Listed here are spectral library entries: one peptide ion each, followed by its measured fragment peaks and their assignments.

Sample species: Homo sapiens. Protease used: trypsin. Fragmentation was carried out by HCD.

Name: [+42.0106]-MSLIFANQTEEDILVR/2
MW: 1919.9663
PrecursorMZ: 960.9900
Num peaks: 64
110.072 221
116.071 86
120.081 390 imm F
129.102 235
136.076 227
146.064 232 a1
147.113 189
175.119 630 y1
197.130 83
199.108 256
201.124 75 internal-SL
210.026 100
212.103 74
215.140 109
225.070 346
227.103 480
229.065 999
243.080 948 b2-18
243.107 84 internal-NQ
244.166 343
261.091 380 b2
261.160 75 internal-IF
274.188 79 y2
288.203 86
314.153 323
324.192 73
328.168 94
338.153 89
342.149 960
345.213 279
356.159 862
357.157 71
374.175 707 b3
387.271 323 y3
427.237 69
455.234 600
475.219 237
487.259 174 b4
500.355 921 y4
503.213 539
586.255 101
588.301 380
602.303 189
615.382 288 y5
616.297 247
689.355 79
699.344 351
717.341 286
744.422 223 y6
779.365 95
873.462 283 y7
898.461 77
942.482 86
974.519 488 y8
1085.562 192 y9-17
1086.551 84
1102.579 196 y9
1199.585 188 y10-17
1216.611 599 y10
1287.656 781 y11
1417.699 174 y12-17
1418.682 83
1434.727 793 y12
1547.812 82 y13
Reliability: 99%

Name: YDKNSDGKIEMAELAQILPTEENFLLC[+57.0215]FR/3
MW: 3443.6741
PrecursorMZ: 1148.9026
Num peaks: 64
129.102 66
136.075 160 imm Y
171.112 37
175.118 92 y1
200.102 44 internal-AQ
201.086 39 internal-AE
228.133 47
242.149 32 internal-QI
243.133 38 internal-IE
270.180 38
312.176 56
313.186 57 internal-LAQ
320.122 113
327.201 29
332.126 61 internal-EMA
338.133 51
391.195 43
425.260 31
445.209 38 internal-IEMA
451.216 30
482.216 59 y3
521.233 33 b4
548.233 34
565.259 28
583.328 96
595.300 57 y4
676.810 36 b12^2
678.342 40
698.352 33
708.379 46 y5
713.342 64 y11^2
723.290 46 b6
741.328 43 b13^2
741.828 50 b13^2 isotope
776.848 30
783.871 41
797.872 72 b14^2
799.406 28
833.389 88 b15^2
842.402 29
855.449 31 y6
856.421 152
897.419 102 b16^2
908.403 54 b8
945.457 33
953.957 35 b17^2
969.496 101 y7
1021.491 33 b9
1071.550 35
1098.535 69 y8
1150.535 33 b10
1227.577 65 y9
1328.625 55 y10
1352.622 50 b12
1407.669 32 y11-18
1408.666 54 y11-18 isotope
1425.676 999 y11
1481.641 44 b13
1491.687 32
1538.761 227 y12
1595.733 29
1651.850 70 y13
1665.776 41 b15
1780.913 30
Reliability: 99%